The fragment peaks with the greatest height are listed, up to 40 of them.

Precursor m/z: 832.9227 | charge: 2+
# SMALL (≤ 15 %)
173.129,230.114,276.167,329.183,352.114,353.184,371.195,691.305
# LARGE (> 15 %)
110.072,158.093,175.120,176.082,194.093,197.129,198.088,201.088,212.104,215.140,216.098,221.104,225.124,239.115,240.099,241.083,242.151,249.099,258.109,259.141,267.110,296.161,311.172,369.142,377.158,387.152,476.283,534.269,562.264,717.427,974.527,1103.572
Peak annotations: immonium H 110.072 | y1-NH3 158.093 | y1 175.120 | a2 197.129 | b2 225.124 | y2-NH3 259.141 | y2 276.167 | b3 296.161 | internal-IQS-H2O 311.172 | internal-IQS 329.183 | internal-QEI-H2O 353.184 | internal-EQE-H2O 369.142 | internal-QEI 371.195 | internal-EQE 387.152 | y4 476.283 | a5 534.269 | b5 562.264 | b6 691.305 | y6 717.427 | y8 974.527 | y9 1103.572
Plausible peptides:
1. [-17.0265]-QIAEHEQEIQSLTR | 99%
PTMs: cyclisation to pyroglutamate on the N-terminus; Theoretical neutral mass: 1663.8166 Da; Precursor mass error: +8.6 ppm; Intensity explained: 45%; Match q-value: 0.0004; Observed mass: 1663.831 Da; Residues whose order the peaks leave open: Q1-I2, E4-H5, Q7-E8, I9-Q10, S11-L12

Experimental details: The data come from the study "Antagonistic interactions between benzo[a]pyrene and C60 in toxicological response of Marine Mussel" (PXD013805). Species: Mytilus galloprovincialis. Conditions of this sample: material: digestive gland. The proteins had been digested by trypsin. Mass spectrometer: LTQ Orbitrap Velos.